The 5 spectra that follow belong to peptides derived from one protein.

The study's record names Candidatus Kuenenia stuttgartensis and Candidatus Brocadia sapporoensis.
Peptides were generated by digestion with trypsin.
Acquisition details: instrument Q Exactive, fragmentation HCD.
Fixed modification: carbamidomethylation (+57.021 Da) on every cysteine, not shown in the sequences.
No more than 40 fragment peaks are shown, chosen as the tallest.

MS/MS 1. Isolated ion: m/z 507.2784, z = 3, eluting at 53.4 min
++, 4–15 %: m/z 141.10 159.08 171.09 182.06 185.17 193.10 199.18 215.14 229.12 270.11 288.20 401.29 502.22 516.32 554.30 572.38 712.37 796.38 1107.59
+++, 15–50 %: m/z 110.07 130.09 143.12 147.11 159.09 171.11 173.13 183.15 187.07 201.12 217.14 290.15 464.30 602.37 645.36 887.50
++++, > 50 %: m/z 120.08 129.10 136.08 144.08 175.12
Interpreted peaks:
175.12: y1 +R
288.20: y2 +I
401.29: y3 +I
516.32: y4 +D
645.36: y5 +E
887.50: y7 +NK
1107.59: y9 +GY
171.11: b2 +LG
143.12: a2
136.08: Imm-Y
Best match: LGELGYNKEDIIR (almost certain, 99%)

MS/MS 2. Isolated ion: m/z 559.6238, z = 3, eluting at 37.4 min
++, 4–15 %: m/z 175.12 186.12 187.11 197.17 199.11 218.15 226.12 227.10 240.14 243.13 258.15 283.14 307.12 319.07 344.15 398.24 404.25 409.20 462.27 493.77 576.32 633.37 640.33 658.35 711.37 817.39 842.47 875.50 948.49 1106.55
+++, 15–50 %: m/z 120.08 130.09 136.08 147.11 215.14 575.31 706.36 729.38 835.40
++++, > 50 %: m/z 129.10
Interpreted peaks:
147.11: y1 +K
404.25: y3 +KE
575.31: y5 +GN
706.36: y6 +M
835.40: y7 +E
948.49: y8 +L
1106.55: y10 +SA
658.35: b6
729.38: b7 +A
842.47: b8 +L
129.10: y1-H2O
130.09: y1-NH3
258.15: y2-H2O
817.39: y7-H2O
409.20: y7-H2O++
640.33: b6-H2O
711.37: b7-H2O
344.15: internal IDD
Best match: KIDDVSALEMGNKEK (almost certain, 99%)

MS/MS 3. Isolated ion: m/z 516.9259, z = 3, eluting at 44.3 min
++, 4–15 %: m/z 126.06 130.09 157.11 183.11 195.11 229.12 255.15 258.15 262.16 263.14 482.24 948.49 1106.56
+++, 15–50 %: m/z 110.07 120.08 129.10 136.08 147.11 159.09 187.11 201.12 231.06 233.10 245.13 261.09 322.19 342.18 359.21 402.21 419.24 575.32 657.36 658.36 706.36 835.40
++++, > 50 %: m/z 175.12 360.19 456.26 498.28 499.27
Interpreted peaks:
147.11: y1 +K
575.32: y5
706.36: y6 +M
835.40: y7 +E
948.49: y8 +L
1106.56: y10 +SA
229.12: b2 +ID
129.10: y1-H2O
130.09: y1-NH3
258.15: y2-H2O
201.12: a2
Best match: IDDVSALEMGNKEK (almost certain, 99%)

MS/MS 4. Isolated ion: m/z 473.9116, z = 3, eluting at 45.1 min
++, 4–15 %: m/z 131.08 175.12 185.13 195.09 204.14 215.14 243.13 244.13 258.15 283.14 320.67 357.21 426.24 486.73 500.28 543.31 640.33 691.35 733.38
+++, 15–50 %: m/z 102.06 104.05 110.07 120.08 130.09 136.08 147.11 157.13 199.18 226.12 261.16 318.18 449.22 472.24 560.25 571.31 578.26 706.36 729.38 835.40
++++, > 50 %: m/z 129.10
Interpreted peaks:
147.11: y1 +K
261.16: y2 +N
131.08: y2++
318.18: y3 +G
449.22: y4 +M
578.26: y5 +E
691.35: y6 +L
357.21: b3 +KID
472.24: b4 +D
571.31: b5 +V
729.38: b7 +SA
129.10: y1-H2O
130.09: y1-NH3
244.13: y2-NH3
560.25: y5-H2O
640.33: b6-H2O
320.67: b6-H2O++
543.31: a5
157.13: internal AL-CO
185.13: internal AL
215.14: internal LE-CO
243.13: internal LE
258.15: internal VSA
102.06: Imm-E
104.05: Imm-M
Best match: KIDDVSALEMGNK (almost certain, 99%)

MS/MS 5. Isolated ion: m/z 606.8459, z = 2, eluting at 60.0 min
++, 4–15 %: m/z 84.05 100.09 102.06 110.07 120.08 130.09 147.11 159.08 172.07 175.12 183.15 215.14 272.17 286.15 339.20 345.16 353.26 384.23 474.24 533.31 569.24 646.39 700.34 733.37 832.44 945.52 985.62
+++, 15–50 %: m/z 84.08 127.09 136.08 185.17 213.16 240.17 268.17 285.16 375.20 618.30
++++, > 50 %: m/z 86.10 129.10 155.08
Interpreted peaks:
147.11: y1 +K
375.20: y3 +NN
733.37: y6 +NMI
832.44: y7 +V
945.52: y8 +L
155.08: b2 +GP
268.17: b3 +I
129.10: y1-H2O
130.09: y1-NH3
127.09: a2
240.17: a3
185.17: internal LV-CO
213.16: internal LV
345.16: internal VNM
84.08: Imm-K-NH3
86.10: Imm-L/I
Best match: GPILVNMINNK (almost certain, 99%)

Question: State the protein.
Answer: Flagellar assembly factor FliW (fliW, Q1Q2S4, Kuenenia stuttgartiensis).

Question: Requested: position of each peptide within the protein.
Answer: LGELGYNKEDIIR (14-26), KIDDVSALEMGNK (81-93), KIDDVSALEMGNKEK (81-95), IDDVSALEMGNKEK (82-95), GPILVNMINNK (117-127).

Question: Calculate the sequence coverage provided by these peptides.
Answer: 39 of its 149 residues (26%).